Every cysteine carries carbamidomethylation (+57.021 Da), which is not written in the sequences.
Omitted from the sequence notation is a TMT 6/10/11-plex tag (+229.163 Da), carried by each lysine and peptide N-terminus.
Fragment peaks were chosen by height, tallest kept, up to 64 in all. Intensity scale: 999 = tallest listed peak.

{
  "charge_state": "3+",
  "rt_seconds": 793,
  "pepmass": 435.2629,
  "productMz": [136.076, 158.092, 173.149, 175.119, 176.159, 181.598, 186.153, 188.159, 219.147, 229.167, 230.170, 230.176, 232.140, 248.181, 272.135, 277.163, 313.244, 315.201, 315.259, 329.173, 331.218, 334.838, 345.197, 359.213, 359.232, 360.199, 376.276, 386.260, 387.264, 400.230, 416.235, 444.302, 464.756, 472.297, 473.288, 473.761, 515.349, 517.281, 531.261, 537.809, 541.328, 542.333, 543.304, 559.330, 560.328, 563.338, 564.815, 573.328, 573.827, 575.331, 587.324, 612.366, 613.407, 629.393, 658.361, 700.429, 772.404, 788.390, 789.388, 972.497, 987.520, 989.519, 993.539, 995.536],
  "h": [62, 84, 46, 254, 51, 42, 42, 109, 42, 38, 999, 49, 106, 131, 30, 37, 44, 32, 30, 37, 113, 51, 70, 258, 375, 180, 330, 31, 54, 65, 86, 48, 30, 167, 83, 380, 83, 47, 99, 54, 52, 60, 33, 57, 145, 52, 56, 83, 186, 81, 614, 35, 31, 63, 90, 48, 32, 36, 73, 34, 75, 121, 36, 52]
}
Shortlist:
* ELDANRK, probability 0.98
Formula: C50[13C]8H100N14[15N]2O17; Error: +0.6 ppm; Matched intensity: 49%; Backbone bonds with an ion: 6 of 6; Stretches of unproven order: none
Fragment assignments:
cleaved tag 230.170
y3-NH3++ 315.201
a1 331.218
b1 359.213
y4++ 359.232
y1 376.276
a2 444.302
b6++ 464.756
b2 472.297
y6++ 473.288
y2-NH3 515.349
a3 559.330
b3 587.324
y3-NH3 629.393
b4 658.361
y4-NH3 700.429
b5 772.404

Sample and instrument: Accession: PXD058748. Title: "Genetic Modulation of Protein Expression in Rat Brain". Biological source: Rattus norvegicus. Sample conditions: material: whole brain. Digestion: trypsin. The mass spectrometer used was Orbitrap Fusion, with HCD as the fragmentation method.